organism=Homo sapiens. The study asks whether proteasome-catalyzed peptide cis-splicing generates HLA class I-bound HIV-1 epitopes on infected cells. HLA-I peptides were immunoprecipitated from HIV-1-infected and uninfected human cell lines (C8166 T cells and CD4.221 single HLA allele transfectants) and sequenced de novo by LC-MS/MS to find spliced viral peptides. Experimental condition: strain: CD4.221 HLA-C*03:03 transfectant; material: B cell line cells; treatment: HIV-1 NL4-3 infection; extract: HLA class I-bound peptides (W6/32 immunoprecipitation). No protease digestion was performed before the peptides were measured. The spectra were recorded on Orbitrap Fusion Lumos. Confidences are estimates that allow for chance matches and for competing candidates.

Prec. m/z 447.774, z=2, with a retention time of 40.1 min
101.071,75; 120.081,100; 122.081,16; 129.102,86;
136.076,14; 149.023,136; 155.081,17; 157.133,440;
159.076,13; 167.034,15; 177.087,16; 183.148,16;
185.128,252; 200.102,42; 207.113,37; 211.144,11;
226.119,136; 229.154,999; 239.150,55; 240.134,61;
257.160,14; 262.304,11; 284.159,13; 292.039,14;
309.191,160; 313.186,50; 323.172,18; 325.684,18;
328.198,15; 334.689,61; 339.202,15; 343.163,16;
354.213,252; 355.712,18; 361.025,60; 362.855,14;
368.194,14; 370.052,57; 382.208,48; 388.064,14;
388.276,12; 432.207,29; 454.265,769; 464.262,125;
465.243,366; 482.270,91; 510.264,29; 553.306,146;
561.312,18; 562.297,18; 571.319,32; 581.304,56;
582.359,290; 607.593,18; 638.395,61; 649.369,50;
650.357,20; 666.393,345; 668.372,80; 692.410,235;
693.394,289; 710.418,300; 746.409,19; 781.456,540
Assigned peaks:
y2 +PL: 229.154
y5 +PGA: 454.265
y6 +K: 582.359
y7 +Q: 710.418
y7 2+: 355.712
y8 +A: 781.456
b2 +LA: 185.128
b3 +Q: 313.186
b7: 666.393
y2-H2O: 211.144
y4-H2O: 339.202
y7-NH3: 693.394
b7-NH3: 649.369
a2: 157.133
a7: 638.395
internal PG: 155.081
internal AQ: 200.102
internal PGA: 226.119
internal QK: 257.160
internal PGAP: 323.172
internal AQK: 328.198
internal QKP: 354.213
Q immonium: 101.071
Peptide: LAQKPGAPL
Certainty: almost certain
Modifications: none
Molecular formula: C41H71N11O11
Share of listed intensity explained: 68%
Bonds covered: 5 of 8
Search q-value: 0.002
Order not shown by the fragments: P5-A7, P8-L9